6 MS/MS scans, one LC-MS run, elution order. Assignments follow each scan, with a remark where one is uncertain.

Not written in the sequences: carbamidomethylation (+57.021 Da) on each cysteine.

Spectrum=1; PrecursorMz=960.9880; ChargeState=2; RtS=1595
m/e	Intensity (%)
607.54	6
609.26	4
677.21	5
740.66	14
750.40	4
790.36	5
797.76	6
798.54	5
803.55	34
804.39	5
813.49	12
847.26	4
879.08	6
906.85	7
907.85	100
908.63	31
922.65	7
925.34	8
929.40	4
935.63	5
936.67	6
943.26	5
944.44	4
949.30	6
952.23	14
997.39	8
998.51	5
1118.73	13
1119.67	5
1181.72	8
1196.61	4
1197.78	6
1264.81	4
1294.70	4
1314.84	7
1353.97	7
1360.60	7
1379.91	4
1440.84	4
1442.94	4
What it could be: {"LNVN[Deamidated]GGAIALGHPVGASGCR": 0.70, "LN[Deamidated]VNGGAIALGHPVGASGCR": 0.10, "anything else": 0.20}
The peaks do not settle the modification site.
Measured neutral mass: 1919.961 Da
Assigned peaks under the best match: 803.55 y8, 997.39 y10, 1181.72 y12, 1294.70 y13, 1118.73 b12, 1314.84 b14, 1442.94 b16, 1197.78 b13-H2O, 1353.97 b15-H2O, 740.66 b8 or y16²⁺, 952.23 precursor-H2O²⁺, 804.39 y8 13C, 998.51 y10 13C, 1119.67 b12 13C

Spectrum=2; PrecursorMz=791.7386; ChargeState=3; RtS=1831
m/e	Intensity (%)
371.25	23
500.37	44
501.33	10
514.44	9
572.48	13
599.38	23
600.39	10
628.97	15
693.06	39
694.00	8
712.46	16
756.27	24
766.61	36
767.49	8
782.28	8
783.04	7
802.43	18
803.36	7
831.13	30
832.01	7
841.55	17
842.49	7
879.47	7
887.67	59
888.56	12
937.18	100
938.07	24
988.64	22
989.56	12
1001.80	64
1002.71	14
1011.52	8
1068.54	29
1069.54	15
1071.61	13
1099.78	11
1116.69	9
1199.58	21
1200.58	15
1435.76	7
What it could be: {"SHHNVGGLPEDLQFELVEPVR as its M+1 isotope": 0.99}
Measured neutral mass: 2372.194 Da (M+1 peak) | Order not shown by the fragments: S1-L8, P9-D11, P19-V20
Assigned peaks: 371.25 y3, 500.37 y4, 599.38 y5, 712.46 y6, 841.55 y7, 988.64 y8, 1116.69 y9, 802.43 b8, 572.48 b11²⁺, 628.97 b12²⁺, 693.06 b13²⁺, 766.61 b14²⁺, 831.13 b15²⁺, 887.67 b16²⁺, 937.18 b17²⁺, 1001.80 b18²⁺, 1099.78 b20²⁺, 1011.52 b10-NH3, 501.33 y4 13C, 600.39 y5 13C, 803.36 b8 13C, 989.56 y8 13C

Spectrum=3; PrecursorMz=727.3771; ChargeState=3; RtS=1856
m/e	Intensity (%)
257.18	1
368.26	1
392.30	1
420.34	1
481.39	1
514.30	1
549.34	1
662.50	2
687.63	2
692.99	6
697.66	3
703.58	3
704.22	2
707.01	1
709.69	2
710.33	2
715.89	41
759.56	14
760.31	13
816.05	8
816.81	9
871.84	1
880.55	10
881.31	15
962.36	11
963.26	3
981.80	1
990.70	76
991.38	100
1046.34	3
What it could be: {"AQGYEIGSSLLEEDKIDLAK as its M+1 isotope": 0.90}
Source protein: Phosphoglycerate kinase (pgk, A0ABT5URA6) | Measured neutral mass: 2179.109 Da (M+1 peak) | Order not shown by the fragments: G7-K20
Assigned peaks: 759.56 y14²⁺, 816.05 y15²⁺, 880.55 y16²⁺, 962.36 y17²⁺, 990.70 y18²⁺, 703.58 y19³⁺, 1046.34 y19-NH3²⁺

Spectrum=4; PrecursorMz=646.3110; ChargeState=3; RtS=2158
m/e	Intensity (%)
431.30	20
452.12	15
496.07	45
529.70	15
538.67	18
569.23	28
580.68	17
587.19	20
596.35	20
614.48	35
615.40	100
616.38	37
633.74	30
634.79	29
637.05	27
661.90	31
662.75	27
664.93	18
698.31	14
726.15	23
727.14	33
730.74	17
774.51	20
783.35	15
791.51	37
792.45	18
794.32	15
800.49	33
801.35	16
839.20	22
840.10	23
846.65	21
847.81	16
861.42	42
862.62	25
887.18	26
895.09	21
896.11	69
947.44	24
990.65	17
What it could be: {"EIELEDAFEN[Deamidated]MGAQLVK": 0.85, "EIELEDAFENMGAQ[Deamidated]LVK": 0.10}
The peaks do not settle the modification site.
Measured neutral mass: 1935.911 Da | Order not shown by the fragments: E1-E3, E5-A7, N10-M11, G12-L15
Assigned peaks under the best match: 615.40 y6, 861.42 y8, 431.30 y8²⁺, 990.65 y9, 496.07 y9²⁺, 569.23 y10²⁺, 727.14 y13²⁺, 783.35 y14²⁺, 800.49 b7, 947.44 b8, 538.67 b9²⁺, 661.90 b11²⁺, 846.65 b15²⁺, 896.11 b16²⁺, 616.38 y6 13C, 801.35 b7 13C, 862.62 y8 13C

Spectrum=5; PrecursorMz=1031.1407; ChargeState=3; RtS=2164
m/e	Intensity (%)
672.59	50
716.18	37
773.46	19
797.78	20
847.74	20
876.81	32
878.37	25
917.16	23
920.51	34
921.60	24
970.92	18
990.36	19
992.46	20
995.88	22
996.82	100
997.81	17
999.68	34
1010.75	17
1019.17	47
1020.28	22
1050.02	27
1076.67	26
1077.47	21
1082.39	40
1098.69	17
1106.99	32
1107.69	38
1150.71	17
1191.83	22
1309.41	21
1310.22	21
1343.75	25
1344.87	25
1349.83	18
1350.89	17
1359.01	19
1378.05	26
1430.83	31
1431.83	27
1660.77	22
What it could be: {"AYDNDEGLNTGGMGTYSPN[Deamidated]VLFDNAVLNK as its M+1 isotope": 0.85, "anything else": 0.15}
Source protein: Phosphoribosylamine--glycine ligase (purD, A0AAC9W3Q1) | Measured neutral mass: 3090.400 Da (M+1 peak) | Order not shown by the fragments: A1-L8, G11-M13, G14-T15, Y16-L21, D23-A25, L27-K29
Assigned peaks: 773.46 y7, 920.51 y8, 797.78 y14²⁺, 876.81 y16²⁺, 999.68 y19²⁺, 1050.02 y20²⁺, 1106.99 y21²⁺, 878.37 b8, 992.46 b9, 1309.41 b25²⁺, 1359.01 b26²⁺, 970.92 y18²⁺ or b19-H2O²⁺, 1150.71 b11 or b22-H2O²⁺, 921.60 y8 13C

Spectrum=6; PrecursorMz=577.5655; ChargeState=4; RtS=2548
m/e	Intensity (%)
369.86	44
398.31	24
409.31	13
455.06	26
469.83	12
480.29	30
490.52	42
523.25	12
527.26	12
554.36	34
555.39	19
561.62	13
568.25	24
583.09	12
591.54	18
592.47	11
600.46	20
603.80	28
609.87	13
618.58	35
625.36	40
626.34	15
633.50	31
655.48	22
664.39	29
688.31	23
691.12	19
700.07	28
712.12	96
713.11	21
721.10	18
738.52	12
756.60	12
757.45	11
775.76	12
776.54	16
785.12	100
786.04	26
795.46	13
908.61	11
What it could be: {"IGIAAQALGLAQGAFDETVAYVK as its M+1 isotope": 0.90}
Source protein: Acyl-CoA dehydrogenase (B2M23_01180, A0AAC9W1U1) | Measured neutral mass: 2306.233 Da (M+1 peak) | Order not shown by the fragments: I1-A7, F15-V19, Y21-K23
Assigned peaks: 409.31 y3, 480.29 y4, 600.46 y11²⁺, 664.39 y12²⁺, 700.07 y13²⁺, 756.60 y14²⁺, 785.12 y15²⁺, 625.36 b7, 738.52 b8, 795.46 b9, 908.61 b10, 490.52 b11²⁺, 583.09 b13²⁺, 618.58 b14²⁺, 398.31 a5 or b9²⁺, 554.36 b6 or b12²⁺, 626.34 b7 13C

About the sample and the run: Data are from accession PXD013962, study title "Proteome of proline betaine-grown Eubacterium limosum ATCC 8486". The sample derives from Eubacterium limosum. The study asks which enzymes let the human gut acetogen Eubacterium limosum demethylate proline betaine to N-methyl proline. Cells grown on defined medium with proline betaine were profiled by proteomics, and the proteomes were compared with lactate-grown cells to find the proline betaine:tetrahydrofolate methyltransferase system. Sample conditions: strain: ATCC 8486; material: cells; medium: defined medium with 50 mM proline betaine; treatment: growth substrate proline betaine. Protein digestion was performed with trypsin. Recorded on Orbitrap Fusion. Fragment m/z values are accurate only to about 0.5.